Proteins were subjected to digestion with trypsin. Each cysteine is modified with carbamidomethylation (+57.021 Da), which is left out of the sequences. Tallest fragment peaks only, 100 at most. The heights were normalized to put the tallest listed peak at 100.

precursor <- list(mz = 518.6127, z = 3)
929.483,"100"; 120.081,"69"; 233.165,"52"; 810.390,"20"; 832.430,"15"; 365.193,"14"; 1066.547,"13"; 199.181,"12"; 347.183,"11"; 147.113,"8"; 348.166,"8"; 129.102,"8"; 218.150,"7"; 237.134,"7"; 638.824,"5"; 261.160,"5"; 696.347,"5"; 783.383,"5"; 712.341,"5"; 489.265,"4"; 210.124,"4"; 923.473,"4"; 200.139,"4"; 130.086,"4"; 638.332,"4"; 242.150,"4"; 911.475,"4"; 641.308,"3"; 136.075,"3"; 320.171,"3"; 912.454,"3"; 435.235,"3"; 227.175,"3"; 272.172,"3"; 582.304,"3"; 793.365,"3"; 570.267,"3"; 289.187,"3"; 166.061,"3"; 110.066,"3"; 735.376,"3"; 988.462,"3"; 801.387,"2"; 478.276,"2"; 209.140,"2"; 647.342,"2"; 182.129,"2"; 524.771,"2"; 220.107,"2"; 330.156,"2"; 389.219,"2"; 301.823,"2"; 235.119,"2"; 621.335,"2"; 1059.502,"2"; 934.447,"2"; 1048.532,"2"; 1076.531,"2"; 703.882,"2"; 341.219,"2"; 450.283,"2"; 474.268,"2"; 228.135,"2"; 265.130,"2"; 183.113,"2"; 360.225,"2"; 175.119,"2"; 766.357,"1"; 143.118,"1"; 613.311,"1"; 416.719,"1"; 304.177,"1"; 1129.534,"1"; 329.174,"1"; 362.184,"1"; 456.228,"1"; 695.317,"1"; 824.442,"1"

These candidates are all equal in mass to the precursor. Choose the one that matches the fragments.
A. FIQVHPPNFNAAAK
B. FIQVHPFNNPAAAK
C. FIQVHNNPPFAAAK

(A)
b and y ions matched to peaks: 15 for A, 13 for B and 10 for C.

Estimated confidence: very high, 99%
Marked peaks: 120.081 (immonium F); 129.102 (y1-H2O); 130.086 (y1-NH3); 147.113 (y1); 200.139 (y2-H2O); 209.140 (internal-VH-CO); 218.150 (y2); 228.135 (internal-QV); 233.165 (a2); 235.119 (internal-HP); 237.134 (internal-VH); 242.150 (internal-IQ); 261.160 (b2); 289.187 (y3); 341.219 (internal-IQV); 360.225 (y4); 365.193 (internal-QVH); 389.219 (b3); 416.719 (y8²⁺); 474.268 (y5); 478.276 (internal-IQVH); 570.267 (internal-PPNFN); 621.335 (y6); 638.824 (y12-NH3²⁺); 641.308 (internal-PPNFNA); 647.342 (y12²⁺); 703.882 (y13²⁺); 735.376 (y7); 832.430 (y8); 912.454 (y9-NH3); 929.483 (y9); 1066.547 (y10)